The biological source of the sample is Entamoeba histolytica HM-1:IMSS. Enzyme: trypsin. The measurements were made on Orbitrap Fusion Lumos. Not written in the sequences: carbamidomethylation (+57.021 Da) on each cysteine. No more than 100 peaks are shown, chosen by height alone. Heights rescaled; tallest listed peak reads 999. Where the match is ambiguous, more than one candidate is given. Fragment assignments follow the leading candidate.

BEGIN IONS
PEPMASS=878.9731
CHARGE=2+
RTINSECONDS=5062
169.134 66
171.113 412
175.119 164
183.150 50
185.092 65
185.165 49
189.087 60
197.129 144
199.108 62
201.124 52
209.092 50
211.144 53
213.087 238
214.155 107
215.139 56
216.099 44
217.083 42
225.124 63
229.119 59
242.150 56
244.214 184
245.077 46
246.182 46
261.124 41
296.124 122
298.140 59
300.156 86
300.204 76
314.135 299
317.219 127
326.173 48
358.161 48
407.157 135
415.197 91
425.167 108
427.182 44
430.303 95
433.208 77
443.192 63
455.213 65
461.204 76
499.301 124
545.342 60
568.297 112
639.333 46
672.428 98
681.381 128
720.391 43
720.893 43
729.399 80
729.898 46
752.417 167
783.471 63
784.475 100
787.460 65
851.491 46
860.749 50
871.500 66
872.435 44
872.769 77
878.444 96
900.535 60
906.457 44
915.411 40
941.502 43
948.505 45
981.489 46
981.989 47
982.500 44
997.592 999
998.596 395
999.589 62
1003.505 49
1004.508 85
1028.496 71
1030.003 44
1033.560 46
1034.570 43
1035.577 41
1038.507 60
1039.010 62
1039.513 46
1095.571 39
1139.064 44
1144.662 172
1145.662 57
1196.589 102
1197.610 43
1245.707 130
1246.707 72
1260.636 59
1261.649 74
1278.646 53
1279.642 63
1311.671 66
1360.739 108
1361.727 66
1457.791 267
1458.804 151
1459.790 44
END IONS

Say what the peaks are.
- 246.182: y2 +VK
- 317.219: y3 +A
- 430.303: y4 +I
- 672.428: y6 +EL
- 787.460: y7 +D
- 900.535: y8 +I
- 997.592: y9 +P
- 499.301: y9^2+
- 1144.662: y10 +F
- 1245.707: y11 +T
- 1360.739: y12 +D
- 1457.791: y13 +P
- 729.399: y13^2+
- 171.113: b2 +AV
- 300.156: b3 +E
- 720.391: y13-H2O^2+
- 296.124: int(PDT-H2O)
- 314.135: int(PDT)
- 326.173: int(VEP)
- 358.161: int(IDE)
- 455.213: int(PIDE)
- 461.204: int(PDTF)
- 568.297: int(PIDEL)
- 681.381: int(PIDELI)
- 720.893: y13-H2O^2+ iso1
- 729.898: y13^2+ iso1
- 998.596: y9 iso1
- 1145.662: y10 iso1
- 1246.707: y11 iso1
- 1458.804: y13 iso1

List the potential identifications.
AVEPDTFPIDELIAVK (99%)

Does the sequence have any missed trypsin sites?
None.

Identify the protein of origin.
Uncharacterized protein (EHI_067260, C4MA84), residues 377 to 392.

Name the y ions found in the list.
y2, y3, y4, y6, y7, y8, y9, y10, y11, y12 and y13.

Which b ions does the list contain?
b2 and b3.